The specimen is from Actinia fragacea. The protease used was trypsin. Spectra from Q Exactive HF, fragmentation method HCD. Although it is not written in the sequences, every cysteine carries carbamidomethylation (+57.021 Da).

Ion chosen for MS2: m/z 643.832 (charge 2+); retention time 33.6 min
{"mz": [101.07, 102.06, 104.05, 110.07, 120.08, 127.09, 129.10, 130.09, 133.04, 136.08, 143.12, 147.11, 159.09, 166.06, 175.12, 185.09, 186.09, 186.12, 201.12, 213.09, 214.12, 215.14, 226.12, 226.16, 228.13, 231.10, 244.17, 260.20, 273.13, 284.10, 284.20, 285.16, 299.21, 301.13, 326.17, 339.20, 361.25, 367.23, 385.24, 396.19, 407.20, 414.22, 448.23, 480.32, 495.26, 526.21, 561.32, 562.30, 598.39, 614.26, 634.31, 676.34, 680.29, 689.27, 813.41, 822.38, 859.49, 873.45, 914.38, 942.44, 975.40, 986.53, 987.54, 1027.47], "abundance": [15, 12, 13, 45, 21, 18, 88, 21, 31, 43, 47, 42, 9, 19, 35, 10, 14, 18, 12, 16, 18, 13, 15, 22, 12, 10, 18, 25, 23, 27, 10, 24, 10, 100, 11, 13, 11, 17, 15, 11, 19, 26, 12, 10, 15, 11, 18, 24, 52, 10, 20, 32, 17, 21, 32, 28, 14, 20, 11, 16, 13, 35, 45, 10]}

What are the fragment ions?
147.11 → y1+
260.20 → y2+
598.39 → y5+
873.45 → y7+
986.53 → y8+
562.30 → y9++
301.13 → b2+
414.22 → b3+
689.27 → b5+
914.38 → b7+
1027.47 → b8+
129.10 → y1-H2O+
130.09 → y1-NH3+
273.13 → a2+
339.20 → int(PQL)
526.21 → int(HICD)
101.07 → immonium Q
110.07 → immonium H
133.04 → immonium C(cam)
136.08 → immonium Y

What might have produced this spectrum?
YHICDPQLLK
Probability: 0.99
Other contenders: none in contention